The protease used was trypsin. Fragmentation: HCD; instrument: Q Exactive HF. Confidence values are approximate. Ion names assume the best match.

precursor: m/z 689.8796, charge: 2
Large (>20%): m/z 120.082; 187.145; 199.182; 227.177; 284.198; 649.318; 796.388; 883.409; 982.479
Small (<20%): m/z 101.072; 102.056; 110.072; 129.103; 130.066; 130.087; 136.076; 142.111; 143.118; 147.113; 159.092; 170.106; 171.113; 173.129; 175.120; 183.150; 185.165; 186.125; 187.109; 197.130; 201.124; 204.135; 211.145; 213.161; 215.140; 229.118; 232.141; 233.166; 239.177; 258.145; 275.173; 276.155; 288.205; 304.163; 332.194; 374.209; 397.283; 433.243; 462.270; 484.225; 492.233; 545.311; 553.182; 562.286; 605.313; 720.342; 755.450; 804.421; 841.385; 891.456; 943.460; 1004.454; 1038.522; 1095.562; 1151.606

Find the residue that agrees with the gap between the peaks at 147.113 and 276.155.
They sit 129.042 apart, and that matches glutamate (E) (residue mass 129.043).

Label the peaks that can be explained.
y1 at 147.11 | y2 at 276.16 | y4 at 492.23 | y5 at 605.31 | y6 at 720.34 | y7 at 883.41 | y8 at 982.48 | y9 at 1095.56 | b2 at 171.11 | b3 at 284.20 | b4 at 397.28 | y1-H2O at 129.10 | y1-NH3 at 130.09 | y2-H2O at 258.15 | a2 at 143.12 | imm. E at 102.06 | imm. Y at 136.08

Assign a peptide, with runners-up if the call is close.
GIILVYDITDEK
Estimated confidence: confident

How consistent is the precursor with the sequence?
From the calculated m/z, 689.8769, an error of +4.0 ppm follows.